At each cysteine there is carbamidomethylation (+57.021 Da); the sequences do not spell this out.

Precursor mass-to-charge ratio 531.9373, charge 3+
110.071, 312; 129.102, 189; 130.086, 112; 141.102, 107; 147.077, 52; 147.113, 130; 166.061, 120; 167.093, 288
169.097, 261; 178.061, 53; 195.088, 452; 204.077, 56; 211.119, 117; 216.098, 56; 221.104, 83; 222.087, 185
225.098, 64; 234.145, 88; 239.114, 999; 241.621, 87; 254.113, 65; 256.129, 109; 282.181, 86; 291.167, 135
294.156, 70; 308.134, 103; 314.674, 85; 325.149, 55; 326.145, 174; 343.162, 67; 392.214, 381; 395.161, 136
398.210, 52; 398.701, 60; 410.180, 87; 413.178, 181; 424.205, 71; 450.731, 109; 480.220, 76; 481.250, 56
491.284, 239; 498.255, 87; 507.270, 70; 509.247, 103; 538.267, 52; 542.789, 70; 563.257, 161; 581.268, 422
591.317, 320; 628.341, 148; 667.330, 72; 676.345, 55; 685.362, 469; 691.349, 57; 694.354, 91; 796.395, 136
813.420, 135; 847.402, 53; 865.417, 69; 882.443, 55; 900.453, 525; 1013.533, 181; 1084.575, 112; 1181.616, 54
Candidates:
  THSSPALSQGHVTGSK	0.99
PTMs: none
Formula: C66H108N22O24
Monoisotopic mass: 1592.7907 Da
Matched intensity: 85%
Cleavages seen: 15 of 15
Neutral mass: 1592.790 Da
Fragment matches:
110.071, 312 <immonium H>; 129.102, 189 <y1-H2O+>; 130.086, 112 <y1-NH3+>; 141.102, 107 <int. PA-CO>; 147.077, 52 <none>; 147.113, 130 <y1+>; 166.061, 120 <none>; 167.093, 288 <int. GH-CO>
169.097, 261 <int. PA>; 178.061, 53 <none>; 195.088, 452 <int. GH>; 204.077, 56 <none>; 211.119, 117 <a2+>; 216.098, 56 <int. SQ>; 221.104, 83 <b2-H2O+>; 222.087, 185 <none>
225.098, 64 <int. HS>; 234.145, 88 <y2+>; 239.114, 999 <b2+>; 241.621, 87 <none>; 254.113, 65 <none>; 256.129, 109 <int. SPA>; 282.181, 86 <int. PAL>; 291.167, 135 <y3+>
294.156, 70 <int. GHV>; 308.134, 103 <b3-H2O+>; 314.674, 85 <y6++>; 325.149, 55 <none>; 326.145, 174 <b3+>; 343.162, 67 <int. SSPA>; 392.214, 381 <y4+>; 395.161, 136 <none>
398.210, 52 <y8-H2O++>; 398.701, 60 <y8-NH3++>; 410.180, 87 <int. SQGH>; 413.178, 181 <b4+>; 424.205, 71 <none>; 450.731, 109 <y9++>; 480.220, 76 <none>; 481.250, 56 <none>
491.284, 239 <y5+>; 498.255, 87 <y15+++>; 507.270, 70 <y10++>; 509.247, 103 <none>; 538.267, 52 <none>; 542.789, 70 <y11++>; 563.257, 161 <b6-H2O+>; 581.268, 422 <b6+>
591.317, 320 <y12++>; 628.341, 148 <y6+>; 667.330, 72 <none>; 676.345, 55 <b7-H2O+>; 685.362, 469 <y7+>; 691.349, 57 <none>; 694.354, 91 <b7+>; 796.395, 136 <y8-NH3+>
813.420, 135 <y8+>; 847.402, 53 <none>; 865.417, 69 <none>; 882.443, 55 <y9-H2O+>; 900.453, 525 <y9+>; 1013.533, 181 <y10+>; 1084.575, 112 <y11+>; 1181.616, 54 <y12+>

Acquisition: Recorded for this sample: run type: standard. The technique used to fragment the peptides was HCD. The sample consists of synthetic peptides.